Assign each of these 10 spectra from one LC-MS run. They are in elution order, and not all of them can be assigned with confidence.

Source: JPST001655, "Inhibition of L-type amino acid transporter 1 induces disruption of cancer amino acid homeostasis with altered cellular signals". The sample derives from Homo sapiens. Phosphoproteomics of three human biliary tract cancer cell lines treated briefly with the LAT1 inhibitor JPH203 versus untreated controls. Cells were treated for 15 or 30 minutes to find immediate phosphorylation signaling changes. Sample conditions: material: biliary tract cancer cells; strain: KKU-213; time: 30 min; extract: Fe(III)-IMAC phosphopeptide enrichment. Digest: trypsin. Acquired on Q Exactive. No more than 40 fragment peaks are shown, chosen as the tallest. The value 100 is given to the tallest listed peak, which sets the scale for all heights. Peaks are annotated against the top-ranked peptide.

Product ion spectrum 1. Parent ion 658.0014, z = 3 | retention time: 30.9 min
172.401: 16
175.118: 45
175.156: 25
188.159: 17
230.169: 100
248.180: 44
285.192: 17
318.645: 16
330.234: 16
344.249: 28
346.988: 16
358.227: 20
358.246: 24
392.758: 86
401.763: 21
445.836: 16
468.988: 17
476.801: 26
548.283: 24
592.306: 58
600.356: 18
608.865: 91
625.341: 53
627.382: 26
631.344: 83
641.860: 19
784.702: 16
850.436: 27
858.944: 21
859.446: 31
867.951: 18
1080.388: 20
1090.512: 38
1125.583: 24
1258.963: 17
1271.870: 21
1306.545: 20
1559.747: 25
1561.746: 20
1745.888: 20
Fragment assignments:
175.118	y1
230.169	whole tag
330.234	a1
358.227	b1
358.246	b2²⁺
392.758	b3-H3PO4²⁺
476.801	b5-H3PO4²⁺
592.306	y5
625.341	p-H3PO4³⁺
641.860	b8-H3PO4²⁺
1090.512	y10
Candidate sequences: {"[TMT6plex]-QK[TMT6plex]S[Phospho]PAQSDSTTQR": "98%"}
PTMs: a TMT 6/10/11-plex tag on the N-terminus, a TMT 6/10/11-plex tag on K2 and phosphorylation on S3 | Species: Homo sapiens | Observed mass: 1970.982 Da

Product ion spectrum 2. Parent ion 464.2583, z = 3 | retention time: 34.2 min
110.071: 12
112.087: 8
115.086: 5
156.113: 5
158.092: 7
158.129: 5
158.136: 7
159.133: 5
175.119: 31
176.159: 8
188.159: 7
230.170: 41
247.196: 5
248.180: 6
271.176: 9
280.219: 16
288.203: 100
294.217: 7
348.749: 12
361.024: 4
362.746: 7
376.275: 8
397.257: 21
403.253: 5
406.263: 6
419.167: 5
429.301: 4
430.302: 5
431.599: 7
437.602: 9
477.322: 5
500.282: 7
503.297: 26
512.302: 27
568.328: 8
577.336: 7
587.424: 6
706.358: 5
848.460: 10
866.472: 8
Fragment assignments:
110.071	Imm-H
112.087	Imm-R-NH3
158.092	y1-NH3
175.119	y1
230.170	whole tag
271.176	y2-NH3
288.203	y2
294.217	b1²⁺
362.746	b2²⁺
397.257	b3-H3PO4²⁺
431.599	p-H3PO4³⁺
500.282	y4
503.297	b5-H3PO4²⁺
587.424	b1
706.358	y6-H3PO4
Candidate sequences: {"[TMT6plex]-K[TMT6plex]HS[Phospho]PDLR": "99%"}
PTMs: a TMT 6/10/11-plex tag on the N-terminus, a TMT 6/10/11-plex tag on K1 and phosphorylation on S3 | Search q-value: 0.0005 | Species: Homo sapiens | Observed mass: 1389.753 Da

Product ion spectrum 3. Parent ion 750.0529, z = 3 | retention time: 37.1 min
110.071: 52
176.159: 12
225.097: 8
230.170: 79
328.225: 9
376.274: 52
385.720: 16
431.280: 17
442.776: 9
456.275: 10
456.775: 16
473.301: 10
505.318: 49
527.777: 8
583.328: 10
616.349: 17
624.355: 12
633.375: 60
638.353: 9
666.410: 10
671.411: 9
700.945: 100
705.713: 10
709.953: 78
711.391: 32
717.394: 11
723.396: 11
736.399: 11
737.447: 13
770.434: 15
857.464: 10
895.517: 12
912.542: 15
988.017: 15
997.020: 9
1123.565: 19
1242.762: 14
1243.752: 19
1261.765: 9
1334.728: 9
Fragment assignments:
110.071	Imm-H
225.097	int. SH
230.170	whole tag
376.274	y1
385.720	y4²⁺
456.275	b2-NH3
456.775	b7²⁺
473.301	b2
505.318	y2
527.777	y7-H3PO4²⁺
583.328	b10-H3PO4²⁺
616.349	y3-NH3
633.375	y3
666.410	b4-NH3
717.394	p-H3PO4³⁺
737.447	b5-NH3
770.434	y4
857.464	y5
895.517	b7-NH3
912.542	b7
Candidate sequences: {"[TMT6plex]-SRPLATGPSS[Phospho]QSHQEK[TMT6plex]": "85%", "[TMT6plex]-SRPLATGPS[Phospho]SQSHQEK[TMT6plex]": "10%"}
PTMs: a TMT 6/10/11-plex tag on the N-terminus, phosphorylation on S10 and a TMT 6/10/11-plex tag on K16 | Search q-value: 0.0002 | Species: Homo sapiens | Observed mass: 2247.137 Da

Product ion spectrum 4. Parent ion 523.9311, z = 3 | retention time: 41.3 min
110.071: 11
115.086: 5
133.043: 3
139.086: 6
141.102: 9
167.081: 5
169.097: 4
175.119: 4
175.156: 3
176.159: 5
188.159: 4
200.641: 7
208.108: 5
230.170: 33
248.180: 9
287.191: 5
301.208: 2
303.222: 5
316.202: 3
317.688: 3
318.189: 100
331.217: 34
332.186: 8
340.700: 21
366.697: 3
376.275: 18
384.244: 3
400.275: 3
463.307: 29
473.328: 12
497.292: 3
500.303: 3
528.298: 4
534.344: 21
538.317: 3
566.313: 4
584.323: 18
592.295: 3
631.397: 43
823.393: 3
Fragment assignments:
133.043	Imm-C(cam)
230.170	whole tag
303.222	a1
316.202	y4²⁺
331.217	b1
376.275	y1
400.275	a2
463.307	y2
497.292	b3-H2O
534.344	y3
584.323	b4-H3PO4
631.397	y4
Candidate sequences: {"[TMT6plex]-TPSS[Phospho]PC[Carbamidomethyl]PASK[TMT6plex]": "75%", "[TMT6plex]-TPS[Phospho]SPC[Carbamidomethyl]PASK[TMT6plex]": "20%"}
Species: Homo sapiens | Observed mass: 1568.771 Da

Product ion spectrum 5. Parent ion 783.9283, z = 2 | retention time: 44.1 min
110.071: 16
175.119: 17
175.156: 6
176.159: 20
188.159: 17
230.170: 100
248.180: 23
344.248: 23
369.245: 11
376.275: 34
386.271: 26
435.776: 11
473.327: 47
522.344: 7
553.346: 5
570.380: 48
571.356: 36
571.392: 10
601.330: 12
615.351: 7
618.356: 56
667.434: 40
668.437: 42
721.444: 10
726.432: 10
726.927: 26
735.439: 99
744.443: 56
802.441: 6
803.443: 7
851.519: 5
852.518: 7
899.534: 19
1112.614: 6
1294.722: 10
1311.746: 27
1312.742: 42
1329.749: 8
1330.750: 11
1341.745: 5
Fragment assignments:
230.170	whole tag
376.275	y1
386.271	b1
473.327	y2
570.380	y3
618.356	b3-H3PO4
667.434	y4
802.441	b5-H3PO4
851.519	y6
Candidate sequences: {"[TMT6plex]-RYS[Phospho]PSPPPK[TMT6plex]": "95%"}
PTMs: a TMT 6/10/11-plex tag on the N-terminus, phosphorylation on S3 and a TMT 6/10/11-plex tag on K9 | Species: Homo sapiens | Observed mass: 1565.842 Da

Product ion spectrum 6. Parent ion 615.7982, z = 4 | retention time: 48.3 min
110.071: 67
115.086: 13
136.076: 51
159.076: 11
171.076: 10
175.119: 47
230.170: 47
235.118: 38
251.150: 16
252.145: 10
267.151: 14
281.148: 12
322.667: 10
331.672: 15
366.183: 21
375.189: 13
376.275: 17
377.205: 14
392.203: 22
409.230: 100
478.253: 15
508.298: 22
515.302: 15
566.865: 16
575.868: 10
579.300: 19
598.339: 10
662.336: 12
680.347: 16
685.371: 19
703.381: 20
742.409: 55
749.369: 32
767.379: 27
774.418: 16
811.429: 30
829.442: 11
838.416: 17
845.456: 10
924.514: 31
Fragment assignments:
110.071	Imm-H
136.076	Imm-Y
159.076	int. SA
175.119	y1
230.170	whole tag
235.118	int. PH
251.150	int. HL
377.205	b1
392.203	y3-NH3
409.230	y3
478.253	b2
508.298	y4
515.302	b3-CH4SO
579.300	b3
662.336	b4-H2O
680.347	b4
703.381	b5-CH4SO
742.409	y6
749.369	b5-H2O
767.379	b5
774.418	b6-CH4SO
811.429	y7-H3PO4
838.416	b6
845.456	b7-CH4SO
924.514	y8-H3PO4
Candidate sequences: {"[TMT6plex]-M[Oxidation]TTTSAAAYGTHLS[Phospho]PHVPHR": "95%"}
PTMs: a TMT 6/10/11-plex tag on the N-terminus, oxidation on M1 and phosphorylation on S14 | Species: Homo sapiens | Observed mass: 2459.164 Da

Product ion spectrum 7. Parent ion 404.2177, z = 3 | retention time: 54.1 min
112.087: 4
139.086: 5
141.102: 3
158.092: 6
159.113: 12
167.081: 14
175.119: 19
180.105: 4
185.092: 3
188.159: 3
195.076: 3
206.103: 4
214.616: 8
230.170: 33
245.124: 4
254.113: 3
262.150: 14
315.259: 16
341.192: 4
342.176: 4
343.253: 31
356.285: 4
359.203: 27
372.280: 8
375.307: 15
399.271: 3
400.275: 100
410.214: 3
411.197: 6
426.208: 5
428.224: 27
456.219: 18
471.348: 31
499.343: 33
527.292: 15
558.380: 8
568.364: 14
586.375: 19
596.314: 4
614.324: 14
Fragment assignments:
112.087	Imm-R-NH3
158.092	y1-NH3
167.081	int. PS-H2O
175.119	y1
180.105	y3²⁺
185.092	int. PS
214.616	y4-H3PO4²⁺
230.170	whole tag
245.124	y2-NH3
262.150	y2
315.259	a1
341.192	y3-H2O
342.176	y3-NH3
343.253	b1
359.203	y3
372.280	a2
400.275	b2
428.224	y4-H3PO4
471.348	a3
499.343	b3
527.292	y5-H3PO4
558.380	a4
568.364	b4-H2O
586.375	b4
614.324	y6-H3PO4
Candidate sequences: {"[TMT6plex]-LGVSVS[Phospho]PSR": "99%"}
PTMs: a TMT 6/10/11-plex tag on the N-terminus and phosphorylation on S6 | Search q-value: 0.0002 | Species: Homo sapiens | Observed mass: 1209.631 Da

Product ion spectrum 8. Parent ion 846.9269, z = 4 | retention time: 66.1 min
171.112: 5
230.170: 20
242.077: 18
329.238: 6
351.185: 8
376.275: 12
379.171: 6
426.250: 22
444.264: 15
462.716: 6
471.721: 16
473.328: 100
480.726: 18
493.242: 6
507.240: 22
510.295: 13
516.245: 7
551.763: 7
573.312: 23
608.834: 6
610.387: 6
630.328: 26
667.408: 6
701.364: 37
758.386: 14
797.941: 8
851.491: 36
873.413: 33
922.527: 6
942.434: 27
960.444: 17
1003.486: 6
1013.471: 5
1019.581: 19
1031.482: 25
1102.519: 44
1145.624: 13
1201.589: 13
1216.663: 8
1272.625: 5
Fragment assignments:
171.112	int. AV
230.170	whole tag
329.238	b1
376.275	y1
379.171	int. PSGH
426.250	y6²⁺
444.264	b2
473.328	y2
510.295	y8²⁺
573.312	b3
608.834	y11-H3PO4²⁺
610.387	y3
630.328	b4
667.408	y4
701.364	b5
758.386	b6
851.491	y6
873.413	b7
922.527	y7
942.434	b8-H2O
960.444	b8
1003.486	a9
1013.471	b9-H2O
1019.581	y8
1031.482	b9
1102.519	b10
1145.624	y10-H3PO4
1201.589	b11
1216.663	y11-H3PO4
1272.625	b12
Candidate sequences: {"[TMT6plex]-VDEGAGDSAAVASGGAQTLALAGS[Phospho]PAPSGHPK[TMT6plex]": "99%"}
PTMs: a TMT 6/10/11-plex tag on the N-terminus, phosphorylation on S24 and a TMT 6/10/11-plex tag on K32 | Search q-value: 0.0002 | Species: Homo sapiens | Observed mass: 3383.678 Da

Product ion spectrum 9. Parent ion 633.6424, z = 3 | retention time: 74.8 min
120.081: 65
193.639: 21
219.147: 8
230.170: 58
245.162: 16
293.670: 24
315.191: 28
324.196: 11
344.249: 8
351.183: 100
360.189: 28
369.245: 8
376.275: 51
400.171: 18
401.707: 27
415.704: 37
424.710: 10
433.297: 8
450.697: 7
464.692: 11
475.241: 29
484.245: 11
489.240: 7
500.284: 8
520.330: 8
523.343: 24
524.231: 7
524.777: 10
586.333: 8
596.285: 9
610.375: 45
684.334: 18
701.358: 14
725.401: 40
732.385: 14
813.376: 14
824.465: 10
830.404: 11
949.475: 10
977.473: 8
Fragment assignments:
120.081	Imm-F
193.639	b1²⁺
230.170	whole tag
293.670	b3-H3PO4²⁺
351.183	b4-H3PO4²⁺
376.275	y1
400.171	b4²⁺
415.704	b5-H3PO4²⁺
464.692	b5²⁺
489.240	b6-H3PO4²⁺
500.284	b2-NH3
523.343	y2
586.333	b3-H3PO4
596.285	b8-H3PO4²⁺
610.375	y3
701.358	b4-H3PO4
725.401	y4
824.465	y5
830.404	b5-H3PO4
977.473	b6-H3PO4
Candidate sequences: {"[TMT6plex]-RMS[Phospho]DEFVDSFK[TMT6plex]": "99%"}
PTMs: a TMT 6/10/11-plex tag on the N-terminus, phosphorylation on S3 and a TMT 6/10/11-plex tag on K11 | Species: Homo sapiens | Observed mass: 1897.905 Da

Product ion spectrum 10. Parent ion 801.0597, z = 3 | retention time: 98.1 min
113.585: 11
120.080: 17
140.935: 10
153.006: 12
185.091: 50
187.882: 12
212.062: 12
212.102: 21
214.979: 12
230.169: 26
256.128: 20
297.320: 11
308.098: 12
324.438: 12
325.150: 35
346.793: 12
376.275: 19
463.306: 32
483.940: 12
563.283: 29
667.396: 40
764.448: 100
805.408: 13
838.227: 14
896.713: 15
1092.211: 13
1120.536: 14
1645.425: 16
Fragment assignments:
120.080	Imm-F
185.091	b2
230.169	whole tag
256.128	b3
325.150	b4-H3PO4
376.275	y1
463.306	y2
667.396	y4
764.448	y5
Candidate sequences: {"[Acetyl]-AAAS[Phospho]VT[Phospho]PPGSLELLQPGFSK[TMT6plex]": "50%", "[Acetyl]-AAASVT[Phospho]PPGS[Phospho]LELLQPGFSK[TMT6plex]": "25%", "[Acetyl]-AAAS[Phospho]VTPPGS[Phospho]LELLQPGFSK[TMT6plex]": "15%"}
Species: Homo sapiens | Observed mass: 2400.157 Da